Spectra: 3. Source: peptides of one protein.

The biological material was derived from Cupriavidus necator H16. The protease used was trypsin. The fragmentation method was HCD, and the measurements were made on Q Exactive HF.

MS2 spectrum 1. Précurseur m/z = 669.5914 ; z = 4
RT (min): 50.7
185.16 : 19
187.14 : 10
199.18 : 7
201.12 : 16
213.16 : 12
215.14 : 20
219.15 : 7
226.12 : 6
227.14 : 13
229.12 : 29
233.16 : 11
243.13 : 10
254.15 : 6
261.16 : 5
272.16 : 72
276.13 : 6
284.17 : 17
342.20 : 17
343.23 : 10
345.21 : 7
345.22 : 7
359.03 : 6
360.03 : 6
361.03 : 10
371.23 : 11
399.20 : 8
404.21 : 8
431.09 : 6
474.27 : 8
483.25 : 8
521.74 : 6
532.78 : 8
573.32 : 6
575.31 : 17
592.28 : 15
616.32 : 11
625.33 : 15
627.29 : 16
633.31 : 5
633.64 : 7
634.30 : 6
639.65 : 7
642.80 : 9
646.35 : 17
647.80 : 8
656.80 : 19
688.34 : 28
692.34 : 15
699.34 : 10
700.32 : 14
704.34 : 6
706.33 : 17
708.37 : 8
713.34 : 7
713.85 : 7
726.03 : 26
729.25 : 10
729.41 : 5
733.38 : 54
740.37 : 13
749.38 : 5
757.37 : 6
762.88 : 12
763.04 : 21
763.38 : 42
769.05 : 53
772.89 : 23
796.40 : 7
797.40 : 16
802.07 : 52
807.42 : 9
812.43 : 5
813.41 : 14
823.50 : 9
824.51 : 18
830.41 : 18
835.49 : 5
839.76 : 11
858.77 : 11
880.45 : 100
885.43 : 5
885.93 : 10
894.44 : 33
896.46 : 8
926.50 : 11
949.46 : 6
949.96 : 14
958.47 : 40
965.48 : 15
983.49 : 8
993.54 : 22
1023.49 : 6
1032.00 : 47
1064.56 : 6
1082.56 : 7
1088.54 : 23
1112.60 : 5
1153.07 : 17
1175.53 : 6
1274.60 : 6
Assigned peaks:
| m/z | ion |
|---|---|
| 345.22 | y3 |
| 474.27 | y4 |
| 575.31 | y5 |
| 646.35 | y6 |
| 733.38 | y7 |
| 880.45 | y8 |
| 993.54 | y9 |
| 708.37 | y12^2 |
| 772.89 | y13^2 |
| 830.41 | y14^2 |
| 894.44 | y15^2 |
| 958.47 | y16^2 |
| 1032.00 | y17^2 |
| 688.34 | y17^3 |
| 1088.54 | y18^2 |
| 726.03 | y18^3 |
| 1153.07 | y19^2 |
| 769.05 | y19^3 |
| 802.07 | y20^3 |
| 839.76 | y21^3 |
| 858.77 | y22^3 |
| 272.16 | b3 |
| 371.23 | b4 |
| 885.43 | y15-18^2 |
| 885.93 | y15-17^2 |
| 949.46 | y16-18^2 |
| 949.96 | y16-17^2 |
| 1023.49 | y17-17^2 |
| 254.15 | b3-18 |
| 343.23 | a4 |
| 185.16 | internal LV-28 |
| 201.12 | internal VE-28 |
| 213.16 | internal LV |
| 215.14 | internal EL-28 |
| 229.12 | internal VE |
| 233.16 | internal LF-28 |
| 243.13 | internal EL |
| 261.16 | internal LF |
| 276.13 | internal FQ |
| 342.20 | internal LVE |
Top hit: TGLVELFQQDEREHIFSATEVAR
Certainty: 0.99
Alternative assignments: nothing close

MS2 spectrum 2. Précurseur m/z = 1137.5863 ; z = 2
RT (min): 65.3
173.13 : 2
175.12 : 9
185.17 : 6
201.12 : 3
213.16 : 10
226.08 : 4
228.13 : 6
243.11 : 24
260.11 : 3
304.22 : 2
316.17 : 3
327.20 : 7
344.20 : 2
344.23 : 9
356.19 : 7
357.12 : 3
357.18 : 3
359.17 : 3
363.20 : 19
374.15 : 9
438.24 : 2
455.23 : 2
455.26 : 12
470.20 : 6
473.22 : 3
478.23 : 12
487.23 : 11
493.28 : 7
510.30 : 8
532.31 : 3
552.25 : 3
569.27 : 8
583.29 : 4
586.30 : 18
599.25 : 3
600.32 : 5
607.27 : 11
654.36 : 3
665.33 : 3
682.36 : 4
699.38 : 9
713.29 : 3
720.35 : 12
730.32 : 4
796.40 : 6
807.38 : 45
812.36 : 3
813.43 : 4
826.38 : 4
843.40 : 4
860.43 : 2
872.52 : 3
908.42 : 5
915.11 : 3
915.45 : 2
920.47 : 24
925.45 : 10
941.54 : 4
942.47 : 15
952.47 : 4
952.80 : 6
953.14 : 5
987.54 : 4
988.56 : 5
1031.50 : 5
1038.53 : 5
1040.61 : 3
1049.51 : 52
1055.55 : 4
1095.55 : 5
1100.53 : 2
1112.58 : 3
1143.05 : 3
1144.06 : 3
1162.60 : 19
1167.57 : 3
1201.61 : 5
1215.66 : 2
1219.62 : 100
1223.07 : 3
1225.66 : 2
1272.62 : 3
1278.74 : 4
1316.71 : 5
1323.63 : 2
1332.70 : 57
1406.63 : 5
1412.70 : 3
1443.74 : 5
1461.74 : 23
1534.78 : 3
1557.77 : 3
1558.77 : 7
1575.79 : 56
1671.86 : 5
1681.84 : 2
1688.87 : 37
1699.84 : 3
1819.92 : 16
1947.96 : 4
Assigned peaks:
| m/z | ion |
|---|---|
| 175.12 | y1 |
| 363.20 | y3 |
| 478.23 | y4 |
| 607.27 | y5 |
| 720.35 | y6 |
| 807.38 | y7 |
| 920.47 | y8 |
| 1049.51 | y9 |
| 1162.60 | y10 |
| 1219.62 | y11 |
| 1332.70 | y12 |
| 1461.74 | y13 |
| 1575.79 | y14 |
| 1688.87 | y15 |
| 1819.92 | y16 |
| 1947.96 | y17 |
| 1031.50 | y18^2 |
| 213.16 | b2 |
| 327.20 | b3 |
| 455.26 | b4 |
| 586.30 | b5 |
| 699.38 | b6 |
| 813.43 | b7 |
| 942.47 | b8 |
| 1055.55 | b9 |
| 1112.58 | b10 |
| 1225.66 | b11 |
| 1201.61 | y11-18 |
| 1443.74 | y13-18 |
| 1557.77 | y14-18 |
| 1558.77 | y14-17 |
| 438.24 | b4-17 |
| 569.27 | b5-17 |
| 682.36 | b6-17 |
| 796.40 | b7-17 |
| 925.45 | b8-17 |
| 1038.53 | b9-17 |
| 1095.55 | b10-17 |
| 185.17 | a2 |
| 173.13 | internal IS-28 |
| 201.12 | internal IS |
| 228.13 | internal LN |
| 243.11 | internal NQ |
| 260.11 | internal QM |
| 356.19 | internal LNQ |
| 357.18 | internal LNE |
| 359.17 | internal MLN |
| 374.15 | internal NQM |
| 487.23 | internal LNQM |
Top hit: VLNQMLNELGIEISLEDSTR
Certainty: 0.99
Alternative assignments: nothing close

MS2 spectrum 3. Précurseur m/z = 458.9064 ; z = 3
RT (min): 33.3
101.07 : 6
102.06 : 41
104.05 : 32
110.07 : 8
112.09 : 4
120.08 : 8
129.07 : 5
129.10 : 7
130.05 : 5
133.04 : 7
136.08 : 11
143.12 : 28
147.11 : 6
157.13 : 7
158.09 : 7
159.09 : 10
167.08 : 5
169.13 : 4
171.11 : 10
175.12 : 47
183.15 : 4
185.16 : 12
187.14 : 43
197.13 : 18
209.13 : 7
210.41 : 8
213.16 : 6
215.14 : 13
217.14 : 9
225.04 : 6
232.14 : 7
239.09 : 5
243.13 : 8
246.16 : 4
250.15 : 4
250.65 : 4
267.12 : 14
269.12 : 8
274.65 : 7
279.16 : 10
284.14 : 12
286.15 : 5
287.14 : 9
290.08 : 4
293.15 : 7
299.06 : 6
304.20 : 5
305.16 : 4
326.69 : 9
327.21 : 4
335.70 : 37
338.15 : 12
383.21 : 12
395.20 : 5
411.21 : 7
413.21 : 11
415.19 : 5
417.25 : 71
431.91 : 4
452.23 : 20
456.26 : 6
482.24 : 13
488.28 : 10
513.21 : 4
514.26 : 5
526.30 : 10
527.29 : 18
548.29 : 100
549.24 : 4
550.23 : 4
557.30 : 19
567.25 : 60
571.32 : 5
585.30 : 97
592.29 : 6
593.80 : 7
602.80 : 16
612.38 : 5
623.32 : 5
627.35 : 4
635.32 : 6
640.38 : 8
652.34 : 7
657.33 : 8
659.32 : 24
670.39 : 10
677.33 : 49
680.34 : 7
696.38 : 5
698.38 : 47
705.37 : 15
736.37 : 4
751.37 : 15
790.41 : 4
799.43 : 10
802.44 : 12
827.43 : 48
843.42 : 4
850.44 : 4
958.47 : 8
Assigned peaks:
| m/z | ion |
|---|---|
| 175.12 | y1 |
| 417.25 | y3 |
| 209.13 | y3^2 |
| 548.29 | y4 |
| 274.65 | y4^2 |
| 677.33 | y5 |
| 790.41 | y6 |
| 602.80 | y9^2 |
| 652.34 | y10^2 |
| 171.11 | b2 |
| 327.21 | b3 |
| 456.26 | b4 |
| 585.30 | b5 |
| 293.15 | b5^2 |
| 698.38 | b6 |
| 827.43 | b7 |
| 958.47 | b8 |
| 158.09 | y1-17 |
| 286.15 | y2-18 |
| 287.14 | y2-17 |
| 659.32 | y5-18 |
| 593.80 | y9-18^2 |
| 592.29 | b10-17^2 |
| 143.12 | a2 |
| 557.30 | a5 |
| 670.39 | a6 |
| 799.43 | a7 |
| 215.14 | internal EL-28 |
| 243.13 | internal EL |
| 415.19 | internal REE |
| 514.26 | internal VREE |
| 102.06 | E immonium |
| 104.05 | M immonium |
| 112.09 | R-17 immonium |
Top hit: AVREELEMIER
Certainty: 0.99
Alternative assignments: nothing close

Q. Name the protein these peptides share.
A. HAD family phosphatase (H16_A0174, Q0KF95).

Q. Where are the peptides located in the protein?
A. VLNQMLNELGIEISLEDSTR (33-52), AVREELEMIER (58-68), TGLVELFQQDEREHIFSATEVAR (132-154).

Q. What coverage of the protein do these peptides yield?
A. 54 of 228 residues; coverage 24%.